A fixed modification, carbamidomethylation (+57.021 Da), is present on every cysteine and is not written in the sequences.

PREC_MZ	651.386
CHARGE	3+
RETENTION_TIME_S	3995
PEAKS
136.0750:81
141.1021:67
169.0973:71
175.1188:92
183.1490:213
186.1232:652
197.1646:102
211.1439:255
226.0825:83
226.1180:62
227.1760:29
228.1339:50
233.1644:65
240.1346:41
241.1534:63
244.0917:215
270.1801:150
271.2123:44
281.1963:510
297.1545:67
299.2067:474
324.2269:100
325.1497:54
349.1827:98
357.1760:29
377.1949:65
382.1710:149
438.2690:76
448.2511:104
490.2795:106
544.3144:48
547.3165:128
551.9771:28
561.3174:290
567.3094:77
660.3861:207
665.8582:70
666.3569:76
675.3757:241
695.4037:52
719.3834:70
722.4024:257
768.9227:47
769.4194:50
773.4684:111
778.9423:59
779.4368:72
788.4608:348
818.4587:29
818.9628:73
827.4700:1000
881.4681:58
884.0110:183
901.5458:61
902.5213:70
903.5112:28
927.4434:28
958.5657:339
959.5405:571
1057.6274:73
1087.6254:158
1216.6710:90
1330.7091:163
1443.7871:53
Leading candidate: GKLPIINEKGELVALMAR
How sure: near certain
Alternative assignments: none
Chemical formula: C87H154N24O24S; Explained intensity: 72%; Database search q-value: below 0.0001; From protein: Inosine-5'-monophosphate dehydrogenase (A0A7M7T9R4); Protein's organism: Nasonia vitripennis; Order not fixed by the main ion series: G1-K2, G10-E11, M16-A17
What each peak is:
mz,ion
175.1188,y1
377.1949,y3
490.2795,y4
561.3174,y5
660.3861,y6
773.4684,y7
959.5405,y9
1087.6254,y10
544.3144,y10(2+)
1216.6710,y11
1330.7091,y12
665.8582,y12(2+)
1443.7871,y13
722.4024,y13(2+)
778.9423,y14(2+)
827.4700,y15(2+)
884.0110,y16(2+)
186.1232,b2
299.2067,b3
818.4587,y15-H2O(2+)
818.9628,y15-NH3(2+)
169.0973,b2-NH3
281.1963,b3-H2O
141.1021,b3-H2O(2+)
271.2123,a3
183.1490,int. LP-CO
211.1439,int. LP
226.0825,int. NE-H2O
227.1760,int. II
228.1339,int. IN
244.0917,int. NE
324.2269,int. LPI
357.1760,int. INE
438.2690,int. PIIN
567.3094,int. PIINE
695.4037,int. PIINEK
666.3569,y12(2+) isotope
779.4368,y14(2+) isotope

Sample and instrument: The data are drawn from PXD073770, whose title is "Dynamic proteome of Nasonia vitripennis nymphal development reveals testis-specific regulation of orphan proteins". In terms of species, the sample is from Nasonia vitripennis. enzyme=trypsin. Measurements were performed with Q Exactive HF as the instrument.